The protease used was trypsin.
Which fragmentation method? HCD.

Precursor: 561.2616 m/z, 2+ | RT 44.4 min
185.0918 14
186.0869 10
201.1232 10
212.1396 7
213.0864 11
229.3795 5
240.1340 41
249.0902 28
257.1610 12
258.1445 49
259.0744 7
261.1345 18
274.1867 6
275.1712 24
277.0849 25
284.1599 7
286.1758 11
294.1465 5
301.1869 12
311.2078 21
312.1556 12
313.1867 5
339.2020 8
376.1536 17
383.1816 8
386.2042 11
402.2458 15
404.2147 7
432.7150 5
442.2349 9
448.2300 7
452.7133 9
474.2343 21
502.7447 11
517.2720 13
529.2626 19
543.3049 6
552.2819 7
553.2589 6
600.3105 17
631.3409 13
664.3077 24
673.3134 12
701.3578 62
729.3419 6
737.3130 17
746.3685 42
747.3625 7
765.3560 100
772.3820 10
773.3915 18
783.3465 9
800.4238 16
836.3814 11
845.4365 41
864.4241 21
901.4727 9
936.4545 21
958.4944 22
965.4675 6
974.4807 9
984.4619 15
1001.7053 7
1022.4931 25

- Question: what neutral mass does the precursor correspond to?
  Neutral mass = 2 × (m/z − 1.00728) = 1120.509 Da.

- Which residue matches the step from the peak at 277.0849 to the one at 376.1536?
  The difference is 99.0687, which corresponds to valine (V), residue mass 99.0684.

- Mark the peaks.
  275.1712,y2
404.2147,y3
631.3409,y5
746.3685,y6
845.4365,y7
974.4807,y8
277.0849,b2
376.1536,b3
257.1610,y2-H2O
258.1445,y2-NH3
386.2042,y3-H2O
729.3419,y6-NH3
213.0864,b2-CH4SO
259.0744,b2-H2O
312.1556,b3-CH4SO
783.3465,b7-CH4SO
249.0902,a2
529.2626,p-CH4SO^2

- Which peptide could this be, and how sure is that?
  M[+15.9949]EVDNLEQK
Confidence: very strong
Runners-up: -
Looks chimeric with: VGTVTM[+15.9949]DQVR/2 at m/z 561.28, with y2 274.1867, y3 402.2458, y4 517.2720, y5 664.3077, y6 765.3560, y7 864.4241, y8 965.4675, y9 1022.4931